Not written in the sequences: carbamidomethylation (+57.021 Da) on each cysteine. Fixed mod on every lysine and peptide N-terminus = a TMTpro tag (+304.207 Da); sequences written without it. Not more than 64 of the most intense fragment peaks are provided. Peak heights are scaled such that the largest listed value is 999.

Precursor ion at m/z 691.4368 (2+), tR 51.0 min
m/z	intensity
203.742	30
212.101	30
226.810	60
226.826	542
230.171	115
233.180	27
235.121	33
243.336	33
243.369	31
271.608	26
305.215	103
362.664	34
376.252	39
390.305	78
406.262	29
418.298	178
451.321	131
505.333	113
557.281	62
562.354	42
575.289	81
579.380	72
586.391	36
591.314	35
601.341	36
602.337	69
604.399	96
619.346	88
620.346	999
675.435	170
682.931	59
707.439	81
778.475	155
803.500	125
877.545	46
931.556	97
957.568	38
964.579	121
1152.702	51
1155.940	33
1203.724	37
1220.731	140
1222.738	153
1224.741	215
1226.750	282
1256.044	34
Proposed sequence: LSVAQQK
Probability: 0.99
Could also be: none found
Theoretical neutral mass: 1380.8586 Da
Intensity explained: 33%
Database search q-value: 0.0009
Measured neutral mass: 1380.859 Da
Fragment assignments:
| m/z | ion |
|---|---|
| 451.321 | y1 |
| 579.380 | y2 |
| 707.439 | y3 |
| 778.475 | y4 |
| 877.545 | y5 |
| 964.579 | y6 |
| 418.298 | b1 |
| 505.333 | b2 |
| 604.399 | b3 |
| 675.435 | b4 |
| 803.500 | b5 |
| 931.556 | b6 |
| 562.354 | y2-17 |
| 586.391 | b3-18 |
| 390.305 | a1 |
| 682.931 | precursor-17^2 |
| 305.215 | cleaved tag |

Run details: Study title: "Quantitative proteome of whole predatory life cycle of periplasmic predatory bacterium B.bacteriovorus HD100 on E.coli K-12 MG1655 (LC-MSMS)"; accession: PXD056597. This sample is of Bdellovibrio bacteriovorus HD100 origin. The study measures the proteome of the predatory bacterium Bdellovibrio bacteriovorus HD100 across its whole predatory life cycle on Escherichia coli K-12 MG1655 prey, sampling from 15 min to 7 h after mixing, plus attack-phase predator and prey-only controls. Each biological replicate (five in total) was TMTpro 18-plex labelled with a pooled reference, then fractionated at high pH before LC-MS/MS. The sample: strain: HD100 and K-12 MG1655; material: cell pellet; genotype: wild type; medium: Ca/HEPES buffer. Peptides were generated by digestion with trypsin. Acquisition instrument: Orbitrap Fusion Lumos.